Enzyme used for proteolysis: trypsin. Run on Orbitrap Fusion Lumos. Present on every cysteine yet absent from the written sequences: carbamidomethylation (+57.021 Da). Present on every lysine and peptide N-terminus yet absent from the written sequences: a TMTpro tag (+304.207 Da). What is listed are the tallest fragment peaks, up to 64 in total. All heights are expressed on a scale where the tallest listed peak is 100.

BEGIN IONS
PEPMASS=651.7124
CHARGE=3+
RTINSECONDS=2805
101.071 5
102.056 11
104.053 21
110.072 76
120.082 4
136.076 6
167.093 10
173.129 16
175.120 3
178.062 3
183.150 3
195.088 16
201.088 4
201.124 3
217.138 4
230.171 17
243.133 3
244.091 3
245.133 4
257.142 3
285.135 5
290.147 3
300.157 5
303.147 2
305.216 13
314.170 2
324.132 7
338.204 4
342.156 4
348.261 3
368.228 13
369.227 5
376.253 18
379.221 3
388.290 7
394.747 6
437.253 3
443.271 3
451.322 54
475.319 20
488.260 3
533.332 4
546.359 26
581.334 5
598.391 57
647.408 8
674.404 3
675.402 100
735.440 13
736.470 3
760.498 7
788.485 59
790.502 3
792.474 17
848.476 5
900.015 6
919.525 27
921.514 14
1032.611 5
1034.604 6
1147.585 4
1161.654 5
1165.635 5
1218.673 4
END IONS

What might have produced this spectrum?
AVAEIMLEGHFK [0.99]

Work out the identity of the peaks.
102.056 = immonium E; 104.053 = immonium M; 110.072 = immonium H; 120.082 = immonium F; 167.093 = internal GH-CO; 195.088 = internal GH; 201.088 = internal AE; 217.138 = internal IM-CO; 243.133 = internal EI; 245.133 = internal IM; 257.142 = internal HF-CO; 285.135 = internal HF; 300.157 = internal VAE; 305.216 = whole tag; 314.170 = internal AEI; 324.132 = internal EGH; 342.156 = internal GHF; 348.261 = a1; 368.228 = y3 2+; 376.253 = b1; 451.322 = y1; 475.319 = b2; 546.359 = b3; 598.391 = y2; 647.408 = a4; 675.402 = b4; 788.485 = b5; 792.474 = y4; 919.525 = b6; 921.514 = y5; 1032.611 = b7; 1034.604 = y6; 1161.654 = b8; 1165.635 = y7; 1218.673 = b9

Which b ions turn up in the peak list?
b1, b2, b3, b4, b5, b6, b7, b8 and b9.

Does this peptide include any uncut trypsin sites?
Missed sites: 0.

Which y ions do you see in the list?
y1, y2, y3, y4, y5, y6 and y7.

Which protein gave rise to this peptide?
FAD-dependent oxidoreductase domain-containing protein 1 (Foxred1, Q3TQB2), residues 452 to 463.